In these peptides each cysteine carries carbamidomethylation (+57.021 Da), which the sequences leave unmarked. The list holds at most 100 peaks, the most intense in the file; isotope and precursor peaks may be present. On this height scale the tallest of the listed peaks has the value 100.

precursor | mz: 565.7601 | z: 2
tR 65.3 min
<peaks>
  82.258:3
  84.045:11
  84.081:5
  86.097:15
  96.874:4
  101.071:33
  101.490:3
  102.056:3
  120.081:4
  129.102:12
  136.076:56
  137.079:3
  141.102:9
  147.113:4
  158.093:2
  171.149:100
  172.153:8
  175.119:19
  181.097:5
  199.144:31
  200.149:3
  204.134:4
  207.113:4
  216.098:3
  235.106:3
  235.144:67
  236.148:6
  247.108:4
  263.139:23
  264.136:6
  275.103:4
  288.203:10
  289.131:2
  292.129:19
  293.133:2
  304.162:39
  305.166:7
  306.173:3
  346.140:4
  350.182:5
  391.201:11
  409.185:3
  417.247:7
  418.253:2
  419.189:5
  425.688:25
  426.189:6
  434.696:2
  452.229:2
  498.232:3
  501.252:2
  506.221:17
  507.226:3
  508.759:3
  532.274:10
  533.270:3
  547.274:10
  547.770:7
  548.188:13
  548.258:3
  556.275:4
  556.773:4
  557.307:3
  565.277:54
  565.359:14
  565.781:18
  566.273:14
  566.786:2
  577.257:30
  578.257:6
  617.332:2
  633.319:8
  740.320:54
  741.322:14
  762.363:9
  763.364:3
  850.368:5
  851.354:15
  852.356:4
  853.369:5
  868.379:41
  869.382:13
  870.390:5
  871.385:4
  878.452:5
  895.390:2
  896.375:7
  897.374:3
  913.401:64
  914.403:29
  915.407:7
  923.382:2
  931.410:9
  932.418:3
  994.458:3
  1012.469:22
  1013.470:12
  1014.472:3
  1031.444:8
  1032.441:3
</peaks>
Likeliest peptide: VYQYASDER
Probability: 99%
Other possibilities: -
PTMs: none
Elemental formula: C49H71N13O18
Monoisotopic mass: 1129.5040 Da
Bonds covered: 8 of 8
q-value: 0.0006
Ions assigned: y1 (175.119), y2 (304.162), y3 (419.189), y4 (506.221), y5 (577.257), y5^2 (289.131), y6 (740.320), y7 (868.379), y7^2 (434.696), y8 (1031.444), b2 (263.139), b3 (391.201), y1-NH3 (158.093), y7-H2O (850.368), y7-NH3 (851.354), y7-H2O^2 (425.688), a2 (235.144), internal-YA-CO (207.113), internal-YA (235.106), internal-YQ-CO (264.136), internal-YQ (292.129), imm. E-H2O (84.045), imm. Q (101.071), imm. E (102.056), imm. Y (136.076), imm. Y M+1 (137.079), a2 M+1 (236.148), internal-YQ M+1 (293.133), y2 M+1 (305.166), y2 M+2 (306.173), y7-H2O^2 M+1 (426.189), y4 M+1 (507.226), y5 M+1 (578.257), y6 M+1 (741.322), y7-NH3 M+1 (852.356), y7 M+1 (869.382), y7 M+2 (870.390), y8 M+1 (1032.441)

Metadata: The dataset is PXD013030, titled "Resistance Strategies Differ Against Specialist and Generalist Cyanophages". The sample: organism: Synechococcus; treatment: cyanophage infection. Proteolytic enzyme: trypsin. Fragmentation: HCD; instrument: Q Exactive.